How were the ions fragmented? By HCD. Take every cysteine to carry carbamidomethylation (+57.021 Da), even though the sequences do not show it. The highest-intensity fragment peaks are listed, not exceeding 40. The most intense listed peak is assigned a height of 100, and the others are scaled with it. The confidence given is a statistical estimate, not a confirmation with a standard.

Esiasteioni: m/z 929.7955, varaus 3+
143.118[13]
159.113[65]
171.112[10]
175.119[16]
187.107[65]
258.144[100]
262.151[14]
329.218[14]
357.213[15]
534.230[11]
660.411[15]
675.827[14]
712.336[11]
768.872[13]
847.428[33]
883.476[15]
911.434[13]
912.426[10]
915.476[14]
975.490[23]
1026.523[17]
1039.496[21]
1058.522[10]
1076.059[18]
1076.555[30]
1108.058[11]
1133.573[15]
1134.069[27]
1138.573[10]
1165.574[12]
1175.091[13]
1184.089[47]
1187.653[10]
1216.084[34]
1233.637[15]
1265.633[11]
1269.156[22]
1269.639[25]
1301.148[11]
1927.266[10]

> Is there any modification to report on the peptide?
Yes: oxidation on M23.

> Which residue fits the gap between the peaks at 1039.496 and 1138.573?
Observed 99.077, residue mass 99.068, matched to valine (V).

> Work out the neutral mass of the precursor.
2786.365 Da = 3 × (m/z − 1.00728).

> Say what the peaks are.
175.12 -> y1 | 262.15 -> y2 | 911.43 -> y7 | 1039.50 -> y9 | 1138.57 -> y10 | 915.48 -> y16++ | 1058.52 -> y19++ | 1108.06 -> y20++ | 1165.57 -> y21++ | 1216.08 -> y22++ | 1265.63 -> y23++ | 1301.15 -> y24++ | 187.11 -> b2 | 258.14 -> b3 | 357.21 -> b4 | 712.34 -> b14++ | 768.87 -> b15++ | 975.49 -> y9-CH4SO | 1187.65 -> y11-CH4SO | 1233.64 -> y11-H2O | 883.48 -> y16-CH4SO++ | 1026.52 -> y19-CH4SO++ | 1076.06 -> y20-CH4SO++ | 1133.57 -> y21-CH4SO++ | 1184.09 -> y22-CH4SO++ | 1269.16 -> y24-CH4SO++ | 159.11 -> a2 | 329.22 -> a4 | 143.12 -> int(VA-CO) | 171.11 -> int(VA) | 1076.56 -> y20-CH4SO++ 13C | 1134.07 -> y21-CH4SO++ 13C

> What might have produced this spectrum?
SVAVTDVNGDGRHDLLVGAPLYM(ox)ESR
Certainty: 99%

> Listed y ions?
y1, y2, y7, y9, y10, y16, y19, y20, y21, y22, y23 and y24.

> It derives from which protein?
Integrin alpha-IIb (ITGA2B, P08514), residues 323 to 348.

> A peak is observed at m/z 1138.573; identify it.
The peak at m/z 1138.573 is y10: the last 10 residues (VGAPLYMESR), charge 1+.